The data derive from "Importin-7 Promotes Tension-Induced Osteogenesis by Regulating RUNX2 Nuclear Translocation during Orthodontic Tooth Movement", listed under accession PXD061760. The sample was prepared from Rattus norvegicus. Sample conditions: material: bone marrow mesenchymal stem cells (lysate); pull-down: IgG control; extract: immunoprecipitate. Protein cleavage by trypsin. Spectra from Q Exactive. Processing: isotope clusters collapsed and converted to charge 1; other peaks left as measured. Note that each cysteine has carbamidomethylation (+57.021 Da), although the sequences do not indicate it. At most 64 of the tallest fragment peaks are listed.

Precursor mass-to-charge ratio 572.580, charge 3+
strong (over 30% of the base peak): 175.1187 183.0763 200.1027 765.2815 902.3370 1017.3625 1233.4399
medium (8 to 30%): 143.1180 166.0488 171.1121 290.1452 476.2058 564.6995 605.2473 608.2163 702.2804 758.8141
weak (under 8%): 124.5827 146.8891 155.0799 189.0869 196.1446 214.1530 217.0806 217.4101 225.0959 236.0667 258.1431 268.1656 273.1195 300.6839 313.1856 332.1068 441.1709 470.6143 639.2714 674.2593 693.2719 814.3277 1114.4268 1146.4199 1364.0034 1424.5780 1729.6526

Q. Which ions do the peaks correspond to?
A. LG-CO internal = 143.1180 | LG internal = 171.1121 | y1 = 175.1187 | b2-NH3 = 183.0763 | SE-CO internal = 189.0869 | b2 = 200.1027 | SE internal = 217.0806 | GIS internal = 258.1431 | y2-NH3 = 273.1195 | y2 = 290.1452 | b3 = 313.1856 | SED internal = 332.1068 | y4 = 476.2058 | y9-H2O²⁺ = 564.6995 | y5 = 605.2473 | y10-H2O²⁺ = 608.2163 | y12-H2O²⁺ = 693.2719 | y12²⁺ = 702.2804 | y13²⁺ = 758.8141 | y6 = 765.2815 | y14-NH3²⁺ = 814.3277 | y7 = 902.3370 | y8 = 1017.3625 | y9 = 1146.4199 | y10 = 1233.4399

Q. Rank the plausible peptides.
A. AQLGISEDHCEGEDR
Assignment confidence: firm

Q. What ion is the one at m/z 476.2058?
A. The signal at m/z 476.2058 is annotated y4: the last 4 residues (GEDR), charge 1+.

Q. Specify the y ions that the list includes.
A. y1, y2, y4, y5, y6, y7, y8, y9, y10, y12 and y13.

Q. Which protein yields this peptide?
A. Cytospin-A (Specc1l, Q2KN99), residues 211 to 225.